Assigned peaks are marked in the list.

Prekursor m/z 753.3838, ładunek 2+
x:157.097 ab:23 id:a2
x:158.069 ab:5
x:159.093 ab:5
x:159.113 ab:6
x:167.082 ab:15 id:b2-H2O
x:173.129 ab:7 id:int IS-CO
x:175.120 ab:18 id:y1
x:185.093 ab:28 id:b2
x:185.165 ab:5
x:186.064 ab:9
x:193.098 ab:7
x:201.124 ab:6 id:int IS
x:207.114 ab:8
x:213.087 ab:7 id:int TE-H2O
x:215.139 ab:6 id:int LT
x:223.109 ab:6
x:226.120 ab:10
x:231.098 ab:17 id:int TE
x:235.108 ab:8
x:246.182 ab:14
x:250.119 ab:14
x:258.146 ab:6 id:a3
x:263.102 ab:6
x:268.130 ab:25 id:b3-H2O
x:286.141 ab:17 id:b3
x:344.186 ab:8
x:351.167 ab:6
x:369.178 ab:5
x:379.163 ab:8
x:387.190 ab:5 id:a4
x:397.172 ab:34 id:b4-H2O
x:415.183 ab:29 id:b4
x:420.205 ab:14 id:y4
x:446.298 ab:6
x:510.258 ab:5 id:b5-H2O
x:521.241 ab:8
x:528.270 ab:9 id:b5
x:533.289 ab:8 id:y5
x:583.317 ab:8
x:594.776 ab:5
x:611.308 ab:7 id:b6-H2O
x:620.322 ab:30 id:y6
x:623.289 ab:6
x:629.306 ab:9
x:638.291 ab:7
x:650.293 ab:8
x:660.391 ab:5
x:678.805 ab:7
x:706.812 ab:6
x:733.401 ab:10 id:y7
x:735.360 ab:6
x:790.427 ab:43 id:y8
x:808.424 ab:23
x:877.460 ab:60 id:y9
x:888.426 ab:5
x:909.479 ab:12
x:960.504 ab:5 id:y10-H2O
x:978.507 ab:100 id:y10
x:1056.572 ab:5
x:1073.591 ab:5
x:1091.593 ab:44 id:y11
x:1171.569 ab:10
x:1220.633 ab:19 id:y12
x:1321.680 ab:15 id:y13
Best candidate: (+42.01)-AATELTSGISLGGMR, leaning
Neutral mass: 1504.753 Da

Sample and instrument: Biological source: Bombyx mori. Recorded for this sample: material: whole animal; time: pupa, day 3 post-pupation; stage: pupa. The peptides come from proteins digested with trypsin. Recorded with HCD fragmentation (instrument: Orbitrap Exploris 480).